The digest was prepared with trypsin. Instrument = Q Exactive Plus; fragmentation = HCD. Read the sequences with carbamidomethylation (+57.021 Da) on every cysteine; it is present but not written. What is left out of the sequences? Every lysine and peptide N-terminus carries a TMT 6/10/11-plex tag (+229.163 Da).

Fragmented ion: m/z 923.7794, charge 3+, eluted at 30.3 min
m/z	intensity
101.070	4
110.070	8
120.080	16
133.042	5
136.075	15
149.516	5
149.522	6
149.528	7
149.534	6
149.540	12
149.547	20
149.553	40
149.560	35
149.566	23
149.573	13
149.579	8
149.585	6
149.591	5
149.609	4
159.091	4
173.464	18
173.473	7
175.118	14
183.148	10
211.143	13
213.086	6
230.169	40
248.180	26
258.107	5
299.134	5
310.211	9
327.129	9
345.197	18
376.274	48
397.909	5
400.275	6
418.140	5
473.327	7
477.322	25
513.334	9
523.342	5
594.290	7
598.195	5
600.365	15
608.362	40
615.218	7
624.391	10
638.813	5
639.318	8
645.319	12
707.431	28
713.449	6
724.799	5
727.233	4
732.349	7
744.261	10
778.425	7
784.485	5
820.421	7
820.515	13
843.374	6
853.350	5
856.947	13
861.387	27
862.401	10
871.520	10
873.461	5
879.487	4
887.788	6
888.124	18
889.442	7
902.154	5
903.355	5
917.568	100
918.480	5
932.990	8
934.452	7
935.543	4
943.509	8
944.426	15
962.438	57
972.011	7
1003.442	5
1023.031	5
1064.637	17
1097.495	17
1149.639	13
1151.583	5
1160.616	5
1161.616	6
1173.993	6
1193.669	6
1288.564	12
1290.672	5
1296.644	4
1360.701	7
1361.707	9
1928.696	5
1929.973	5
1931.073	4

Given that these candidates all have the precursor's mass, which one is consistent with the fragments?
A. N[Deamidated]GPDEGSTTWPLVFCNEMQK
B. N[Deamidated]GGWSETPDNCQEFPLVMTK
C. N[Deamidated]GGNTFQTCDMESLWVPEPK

N[Deamidated]GGWSETPDNCQEFPLVMTK (B).

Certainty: 0.99
Marked peaks: y1 (376.274) | y2 (477.322) | y3 (608.362) | y4 (707.431) | y5 (820.515) | y6 (917.568) | y7 (1064.637) | y8 (1193.669) | b1 (345.197) | b4 (645.319) | b5 (732.349) | b6 (861.387) | b7 (962.438) | b10 (1288.564) | b6-H2O (843.374) | b7-H2O (944.426) | PLV internal (310.211) | PDN internal (327.129) | CQE internal (418.140) | PDNCQ internal (615.218) | PDNCQE internal (744.261) | immonium Q (101.070) | immonium F (120.080) | immonium C(cam) (133.042) | immonium W (159.091) | cleaved tag (230.169)